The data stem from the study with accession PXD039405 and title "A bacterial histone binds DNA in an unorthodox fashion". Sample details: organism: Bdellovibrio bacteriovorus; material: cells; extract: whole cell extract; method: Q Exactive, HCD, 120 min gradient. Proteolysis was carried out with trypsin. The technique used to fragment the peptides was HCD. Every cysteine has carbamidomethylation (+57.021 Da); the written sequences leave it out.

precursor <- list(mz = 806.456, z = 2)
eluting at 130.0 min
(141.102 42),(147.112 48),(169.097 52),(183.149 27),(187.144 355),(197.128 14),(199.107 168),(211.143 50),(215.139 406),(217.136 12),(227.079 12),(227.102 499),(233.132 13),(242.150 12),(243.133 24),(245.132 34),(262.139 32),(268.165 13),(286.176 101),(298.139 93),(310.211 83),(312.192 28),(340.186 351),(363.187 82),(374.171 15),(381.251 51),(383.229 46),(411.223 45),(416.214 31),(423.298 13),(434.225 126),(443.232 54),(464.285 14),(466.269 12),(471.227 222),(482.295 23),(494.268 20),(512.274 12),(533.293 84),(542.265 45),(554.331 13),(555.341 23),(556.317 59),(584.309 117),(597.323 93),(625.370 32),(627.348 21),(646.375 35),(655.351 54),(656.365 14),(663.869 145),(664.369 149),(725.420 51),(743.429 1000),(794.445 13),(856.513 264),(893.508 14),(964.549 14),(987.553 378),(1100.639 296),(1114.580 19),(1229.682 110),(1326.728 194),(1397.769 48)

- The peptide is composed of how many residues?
  The peptide has 15 residues.

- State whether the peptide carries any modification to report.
  No, there is none to report.

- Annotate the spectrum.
  141.102  int AP-CO
147.112  y1
169.097  int AP
183.149  int IP-CO
187.144  a2
197.128  b2-H2O
199.107  int PE-CO
211.143  int IP
215.139  b2
217.136  int IM-CO
227.102  int PE
243.133  int EI
245.132  int IM
262.139  y2
268.165  b3-H2O
286.176  b3
298.139  int APE
310.211  int PLV
340.186  int PEI
363.187  y3
374.171  int EIM
381.251  int PLVA
383.229  b4
411.223  int LAPE
416.214  y4-H2O
423.298  int IPLV
434.225  y4
471.227  int PEIM
482.295  int PLVAT
512.274  b5
533.293  y5
584.309  int PEIMI
597.323  int PLVATD
646.375  y6
655.351  y12-NH3++
663.869  y12++
664.369  y12++ 13C
725.420  y7-H2O
743.429  y7
856.513  y8
987.553  y9
1100.639  y10
1229.682  y11
1326.728  y12
1397.769  y13

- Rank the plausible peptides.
  TLAPEIMIPLVATDK
Certainty: 99%
Close rivals: none

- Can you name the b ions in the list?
  b2, b3, b4 and b5.

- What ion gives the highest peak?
  You are looking at y7 at m/z 743.429, which corresponds to the last 7 residues (PLVATDK), charge 1+.

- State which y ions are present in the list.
  y1, y2, y3, y4, y5, y6, y7, y8, y9, y10, y11, y12 and y13.